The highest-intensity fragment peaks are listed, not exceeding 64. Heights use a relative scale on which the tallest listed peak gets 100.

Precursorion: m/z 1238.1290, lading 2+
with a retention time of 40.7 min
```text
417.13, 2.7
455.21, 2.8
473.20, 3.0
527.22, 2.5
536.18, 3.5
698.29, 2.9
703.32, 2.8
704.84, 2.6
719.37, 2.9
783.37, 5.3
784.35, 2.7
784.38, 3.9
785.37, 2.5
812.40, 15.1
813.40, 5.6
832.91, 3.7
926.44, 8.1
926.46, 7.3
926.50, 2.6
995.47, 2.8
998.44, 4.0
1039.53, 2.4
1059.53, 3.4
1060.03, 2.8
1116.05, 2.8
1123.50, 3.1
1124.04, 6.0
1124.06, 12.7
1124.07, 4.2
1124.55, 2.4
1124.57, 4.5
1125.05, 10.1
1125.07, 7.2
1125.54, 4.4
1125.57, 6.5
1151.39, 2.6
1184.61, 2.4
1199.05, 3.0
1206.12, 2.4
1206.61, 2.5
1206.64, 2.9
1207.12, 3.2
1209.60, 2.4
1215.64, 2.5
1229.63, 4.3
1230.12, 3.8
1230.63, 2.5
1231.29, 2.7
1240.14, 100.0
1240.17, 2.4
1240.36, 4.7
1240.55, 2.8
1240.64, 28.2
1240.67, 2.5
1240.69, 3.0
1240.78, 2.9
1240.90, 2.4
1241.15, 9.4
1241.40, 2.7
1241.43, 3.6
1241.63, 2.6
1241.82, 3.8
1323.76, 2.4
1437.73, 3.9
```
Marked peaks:
812.40 y(6)
1124.06 b(19)^2
926.44 y(7)
813.40 y(6) isotope
783.37 b(7)
1123.50 b(10)
473.20 y(4)
698.29 y(5)-NH3
455.21 y(4)-H2O
995.47 b(9)
417.13 b(4)
784.35 b(7) isotope
1039.53 y(8)
1323.76 b(12)
Call: M[+15.9949]GPDRPIPDQVTIINPK[+114.0429]DEPL
Reliability: fairly confident
Mods: oxidation on M1 and a diglycine remnant of ubiquitin on K17 | Calculated mass: 2474.2475 Da | Precursor mass error: -1.6 ppm | Matched intensity: 19% | Bonds covered: 10 of 20 | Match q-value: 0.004 | Protein: 40S ribosomal protein S3 (A0A7L5NVN2)

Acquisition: Derived from Euglena gracilis. The sample: strain: NIES-48; material: cells; treatment: anaerobic (sealed, dark, no shaking, 2 days); medium: nitrogen-free modified Cramer-Myers medium pH 3.5; extract: K-epsilon-GG ubiquitin remnant peptide enrichment; method: timsTOF HT, 60 min gradient, DDA. Protein digestion was performed with trypsin. Low-resolution MS/MS; allow 0.5 m/z on fragment masses.